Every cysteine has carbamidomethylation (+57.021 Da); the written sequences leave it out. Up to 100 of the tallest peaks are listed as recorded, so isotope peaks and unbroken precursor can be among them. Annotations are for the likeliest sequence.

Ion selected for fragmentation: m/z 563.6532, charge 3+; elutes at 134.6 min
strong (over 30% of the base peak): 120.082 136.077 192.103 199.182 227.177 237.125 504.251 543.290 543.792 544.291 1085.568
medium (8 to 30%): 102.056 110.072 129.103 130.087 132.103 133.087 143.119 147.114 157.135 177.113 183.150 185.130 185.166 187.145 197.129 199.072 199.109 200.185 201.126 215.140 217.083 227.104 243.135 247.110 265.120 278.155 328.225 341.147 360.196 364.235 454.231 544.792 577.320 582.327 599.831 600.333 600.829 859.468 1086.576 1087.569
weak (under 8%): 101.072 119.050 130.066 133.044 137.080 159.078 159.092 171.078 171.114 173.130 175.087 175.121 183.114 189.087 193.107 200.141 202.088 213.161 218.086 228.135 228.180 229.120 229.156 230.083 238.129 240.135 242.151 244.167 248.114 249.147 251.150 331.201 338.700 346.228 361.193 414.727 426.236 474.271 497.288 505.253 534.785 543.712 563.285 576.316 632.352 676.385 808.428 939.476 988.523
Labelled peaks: 102.056 -> Imm-E, 129.103 -> y1-18, 130.087 -> y1-17, 136.077 -> Imm-Y, 137.080 -> Imm-Y M+1, 147.114 -> y1, 237.125 -> a2, 238.129 -> a2 M+1, 247.110 -> b2-18, 248.114 -> b2-18 M+1, 265.120 -> b2, 278.155 -> y2, 328.225 -> internal-TII, 341.147 -> internal-PEN, 360.196 -> b3-18, 454.231 -> internal-IPEN, 504.251 -> y4, 505.253 -> y4 M+1, 534.785 -> y9-17^2, 543.290 -> y9^2, 543.792 -> y9^2 M+1, 544.291 -> y9^2 M+2, 544.792 -> y9^2 M+3, 582.327 -> internal-PENLK, 599.831 -> y10^2, 600.333 -> y10^2 M+1, 632.352 -> y5, 859.468 -> y7, 988.523 -> y8, 1085.568 -> y9, 1086.576 -> y9 M+1
Leading candidate: YTIIIPENLKPQ[Deamidated]MK, probability 99%
Modifications: deamidation on Q12
Monoisotopic mass: 1687.9219 Da
Precursor mass error: +9.4 ppm
Matched intensity: 52%
Organism: Homo sapiens
Precursor neutral mass: 1687.938 Da

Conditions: The sample analysed here came from Homo sapiens. Sample details: method: Q Exactive, LC-MS/MS. Protein digestion was performed with trypsin. Fragmentation used: HCD.